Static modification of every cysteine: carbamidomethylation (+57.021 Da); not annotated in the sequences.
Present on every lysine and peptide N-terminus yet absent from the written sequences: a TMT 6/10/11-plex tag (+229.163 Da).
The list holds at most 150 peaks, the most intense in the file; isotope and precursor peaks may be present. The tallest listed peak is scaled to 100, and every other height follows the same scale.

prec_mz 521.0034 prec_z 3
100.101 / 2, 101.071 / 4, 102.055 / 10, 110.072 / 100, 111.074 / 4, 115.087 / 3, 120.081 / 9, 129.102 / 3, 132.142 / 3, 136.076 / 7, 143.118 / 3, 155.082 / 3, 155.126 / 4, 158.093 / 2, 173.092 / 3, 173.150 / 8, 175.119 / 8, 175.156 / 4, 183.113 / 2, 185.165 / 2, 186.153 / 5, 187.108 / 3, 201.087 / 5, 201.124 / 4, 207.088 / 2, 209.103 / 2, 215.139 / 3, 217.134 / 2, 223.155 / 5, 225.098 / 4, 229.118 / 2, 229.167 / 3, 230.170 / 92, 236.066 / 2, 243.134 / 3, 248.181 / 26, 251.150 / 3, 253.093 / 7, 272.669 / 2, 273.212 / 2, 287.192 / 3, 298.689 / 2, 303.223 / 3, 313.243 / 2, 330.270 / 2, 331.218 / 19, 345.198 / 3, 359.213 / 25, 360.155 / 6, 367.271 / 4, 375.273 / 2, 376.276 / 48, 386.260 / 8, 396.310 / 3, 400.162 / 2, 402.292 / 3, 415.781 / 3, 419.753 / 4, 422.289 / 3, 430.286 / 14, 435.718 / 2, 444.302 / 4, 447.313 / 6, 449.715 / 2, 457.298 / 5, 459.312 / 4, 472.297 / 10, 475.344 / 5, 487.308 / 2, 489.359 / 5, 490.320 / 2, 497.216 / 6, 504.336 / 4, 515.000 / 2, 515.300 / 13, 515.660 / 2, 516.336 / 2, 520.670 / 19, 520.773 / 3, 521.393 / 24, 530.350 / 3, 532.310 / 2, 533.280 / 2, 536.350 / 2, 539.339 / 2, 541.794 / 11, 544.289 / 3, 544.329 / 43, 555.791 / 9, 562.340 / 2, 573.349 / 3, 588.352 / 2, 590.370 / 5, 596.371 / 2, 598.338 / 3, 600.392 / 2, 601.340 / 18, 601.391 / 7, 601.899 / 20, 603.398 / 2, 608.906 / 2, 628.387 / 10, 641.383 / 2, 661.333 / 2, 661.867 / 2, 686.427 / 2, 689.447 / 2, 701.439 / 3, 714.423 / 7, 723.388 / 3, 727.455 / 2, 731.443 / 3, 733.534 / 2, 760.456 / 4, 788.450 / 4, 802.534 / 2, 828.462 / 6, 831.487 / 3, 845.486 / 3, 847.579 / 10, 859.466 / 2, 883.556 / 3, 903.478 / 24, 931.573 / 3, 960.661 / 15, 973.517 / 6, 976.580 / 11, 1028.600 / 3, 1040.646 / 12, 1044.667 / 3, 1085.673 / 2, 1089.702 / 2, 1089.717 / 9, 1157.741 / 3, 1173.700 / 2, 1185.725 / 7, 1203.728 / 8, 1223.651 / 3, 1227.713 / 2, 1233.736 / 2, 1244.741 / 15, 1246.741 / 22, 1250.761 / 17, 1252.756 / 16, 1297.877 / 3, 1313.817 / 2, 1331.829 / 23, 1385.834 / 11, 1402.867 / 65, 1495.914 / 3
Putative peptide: EIELNKK
How sure: probable, 95%
Could also be: n/a
Error: +1.8 ppm
Intensity explained: 27%
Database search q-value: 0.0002
Annotation:
376.276,y1
733.534,y2
367.271,y2²⁺
847.579,y3
960.661,y4
1089.702,y5
601.899,y6²⁺
359.213,b1
472.297,b2
601.340,b3
714.423,b4
828.462,b5
1185.725,b6
415.781,y3-NH3²⁺
536.350,y5-H2O²⁺
331.218,a1
444.302,a2
573.349,a3
686.427,a4
515.000,parent-H2O³⁺
102.055,imm(E)
230.170,cleaved tag

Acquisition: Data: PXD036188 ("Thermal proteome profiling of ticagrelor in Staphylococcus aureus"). Species of origin: Staphylococcus aureus. Experimental condition: tmt mix: ticagrelor doses and temperatures (2D thermal proteome profiling). The digestion used trypsin. The peptides were measured on Q Exactive.